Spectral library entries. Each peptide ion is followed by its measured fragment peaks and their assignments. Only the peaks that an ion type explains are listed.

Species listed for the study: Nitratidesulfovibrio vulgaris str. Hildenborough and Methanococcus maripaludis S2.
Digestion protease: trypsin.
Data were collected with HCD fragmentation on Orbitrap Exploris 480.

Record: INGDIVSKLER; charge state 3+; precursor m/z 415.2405
632.376/100 [y5],
731.444/69 [y6],
417.248/56 [y3],
565.813/55 [y10++],
508.793/41 [y9++],
557.301/41 [y10-NH3++],
287.100/30 [internal NGD],
175.120/29 [y1],
844.527/21 [y7],
304.162/21 [y2],
172.072/19 [internal NG],
422.768/19 [y7++],
545.342/17 [y4],
366.227/15 [y6++],
201.124/13 [internal DI-CO],
286.142/11 [internal GDI],
383.157/11 [b4-NH3],
480.281/9 [y8++],
959.560/9 [y8],
229.118/7 [internal DI],
615.353/5 [y5-NH3],
1016.578/5 [y9],
228.136/5 [b2],
211.110/5 [b2-NH3],
102.056/5 [imm(E)],
185.166/4 [internal IV-CO],
316.692/4 [y5++],
200.140/3 [a2],
144.078/3 [internal NG-CO],
216.136/3 [internal SK],
213.161/3 [internal IV],
614.363/3 [y5-H2O],
409.568/2 [prec-NH3+++],
112.088/2 [imm(R-NH3)]
Confidence: very strong

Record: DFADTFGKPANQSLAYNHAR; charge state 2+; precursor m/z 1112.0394
1341.673/100 [y12],
1103.533/27 [prec-NH3++],
550.216/16 [b5],
888.458/15 [y16++ 13C],
887.961/13 [y16++],
1526.791/10 [y14],
532.205/10 [b5-H2O],
679.276/9 [b6-H2O],
731.362/8 [y6],
697.285/8 [b6],
186.124/8 [internal GK],
263.104/8 [b2],
333.194/8 [internal FGK],
931.478/8 [y8],
449.168/8 [b4],
1054.533/7 [y19++],
735.387/7 [y13++],
763.899/7 [y14++],
1324.652/7 [y12-NH3],
754.308/7 [b7],
660.325/7 [y5],
837.936/6 [y15++ 13C],
334.142/6 [b3],
497.260/6 [y4],
1173.578/6 [y10],
837.433/5 [y15++],
1059.537/5 [y9],
175.120/5 [y1],
383.216/5 [y3],
671.341/5 [y12++],
235.109/5 [a2],
246.157/4 [y2],
981.487/4 [y18++ 13C],
945.472/4 [y17++],
844.447/4 [y7],
1469.769/4 [y13],
882.404/4 [b8],
1244.618/3 [y11],
980.985/3 [y18++],
346.142/3 [internal DTF-H2O],
434.243/3 [internal TFGK],
669.291/2 [a6],
288.120/2 [internal ADT],
421.172/2 [a4],
217.081/2 [internal DT],
879.449/2 [y16-NH3++],
435.189/2 [internal FADT],
864.391/2 [b8-H2O],
979.457/2 [b9],
120.081/2 [imm(F)],
364.152/1 [internal DTF],
270.109/1 [internal ADT-H2O],
1050.501/1 [b10],
1164.542/1 [b11],
1046.011/1 [y19-NH3++],
1323.664/1 [y12-H2O],
249.125/1 [internal TF],
936.966/1 [y17-NH3++],
221.130/1 [internal TF-CO],
1492.719/1 [b14]
Confidence: very strong

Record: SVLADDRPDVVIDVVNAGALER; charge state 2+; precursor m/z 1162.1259
919.499/100 [y17++],
861.984/80 [y16++],
928.526/75 [y9],
969.469/70 [b9],
1153.613/54 [prec-NH3++],
1354.779/52 [y13],
1395.716/48 [b13],
175.120/42 [y1],
757.390/22 [b7],
1153.133/22 [prec-H2O++],
129.116/19 [imm(R)],
1566.837/19 [y15],
1043.548/12 [y10],
1280.694/8 [b12],
910.484/8 [y17-H2O++],
1068.543/7 [b10],
730.392/7 [y7],
853.476/6 [y16-NH3++],
698.360/6 [b13++],
545.314/6 [y5],
713.358/6 [y7-NH3],
829.455/5 [y8],
616.346/5 [y6],
187.110/5 [b2],
300.195/5 [b3],
400.221/5 [y3-NH3],
1167.605/5 [b11],
488.287/4 [y4],
1150.566/4 [b11-NH3],
284.199/4 [internal VLA],
1012.511/4 [y19++],
1118.595/4 [y21++],
1139.626/4 [y11-NH3],
2149.149/4 [b21],
287.137/4 [y2-NH3],
1778.948/4 [b17],
159.114/4 [a2],
484.219/4 [internal DDRP],
977.020/3 [y18++]
Confidence: very strong

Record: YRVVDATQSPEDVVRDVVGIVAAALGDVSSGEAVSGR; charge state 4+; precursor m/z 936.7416
1100.085/100 [b20++],
1120.529/90 [y12],
1043.540/84 [b19++],
849.411/77 [y9],
1256.173/52 [b24++],
766.746/41 [b21+++],
1149.620/35 [b21++],
319.174/34 [y3],
675.346/34 [y7],
762.376/32 [y8],
1185.129/29 [b22++],
733.722/29 [b20+++],
790.427/29 [b22+++],
1063.504/27 [y11],
1015.028/26 [b18++],
1220.647/26 [b23++],
696.030/22 [b19+++],
948.482/18 [y10],
1233.616/16 [y13],
965.494/14 [b17++],
418.243/12 [y4],
489.279/12 [y5],
814.105/12 [b23+++],
1312.715/11 [b25++],
171.114/10 [internal GI],
232.141/9 [y2],
242.150/8 [internal VAA],
916.463/8 [b8-NH3],
1304.656/7 [y14],
633.342/7 [b5],
618.324/7 [y6],
286.141/7 [internal VDA],
1020.518/6 [b9],
1102.518/6 [y12-H2O],
175.120/6 [y1],
185.130/6 [internal AL],
677.021/5 [b18+++],
143.119/5 [internal GI-CO],
915.960/5 [b16++],
284.199/5 [internal IVA],
136.076/4 [imm(Y)],
157.134/4 [internal AL-CO],
510.759/4 [b9++],
932.237/4 [prec-H2O++++]
Confidence: very strong